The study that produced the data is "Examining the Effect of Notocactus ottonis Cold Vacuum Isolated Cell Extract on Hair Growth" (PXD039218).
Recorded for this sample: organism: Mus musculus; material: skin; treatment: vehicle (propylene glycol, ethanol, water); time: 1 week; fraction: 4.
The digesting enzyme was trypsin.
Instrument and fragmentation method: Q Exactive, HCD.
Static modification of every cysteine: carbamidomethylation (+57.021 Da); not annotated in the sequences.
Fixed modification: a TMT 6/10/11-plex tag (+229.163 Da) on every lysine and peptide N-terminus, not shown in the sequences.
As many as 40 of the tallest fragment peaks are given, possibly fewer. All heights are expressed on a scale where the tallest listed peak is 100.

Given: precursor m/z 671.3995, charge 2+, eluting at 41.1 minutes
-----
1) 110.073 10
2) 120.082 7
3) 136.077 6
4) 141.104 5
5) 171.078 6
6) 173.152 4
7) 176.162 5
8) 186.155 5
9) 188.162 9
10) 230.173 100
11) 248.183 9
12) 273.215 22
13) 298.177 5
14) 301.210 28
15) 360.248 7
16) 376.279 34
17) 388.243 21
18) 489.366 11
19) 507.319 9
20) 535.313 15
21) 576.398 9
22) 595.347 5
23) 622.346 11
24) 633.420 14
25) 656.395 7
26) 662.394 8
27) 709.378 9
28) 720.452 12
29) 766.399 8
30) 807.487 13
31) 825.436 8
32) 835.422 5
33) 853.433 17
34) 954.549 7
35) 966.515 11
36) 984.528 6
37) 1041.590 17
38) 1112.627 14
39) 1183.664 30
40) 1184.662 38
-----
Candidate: ASFSSGSLK
Probability: 0.99
Other possibilities: none in contention
Precursor error: +10.3 ppm; Backbone bonds with an ion: 8 of 8; Stretches of unproven order: none
Fragment assignments:
- 376.279: y(1) +K
- 489.366: y(2) +L
- 576.398: y(3) +S
- 633.420: y(4) +G
- 720.452: y(5) +S
- 807.487: y(6) +S
- 954.549: y(7) +F
- 1041.590: y(8) +S
- 301.210: b(1) +A
- 388.243: b(2) +S
- 535.313: b(3) +F
- 622.346: b(4) +S
- 709.378: b(5) +S
- 766.399: b(6) +G
- 853.433: b(7) +S
- 966.515: b(8) +L
- 835.422: b(7)-H2O
- 273.215: a(1)
- 360.248: a(2)
- 507.319: a(3)
- 825.436: a(7)
- 662.394: precursor-H2O(2+)
- 120.082: imm. F
- 230.173: intact tag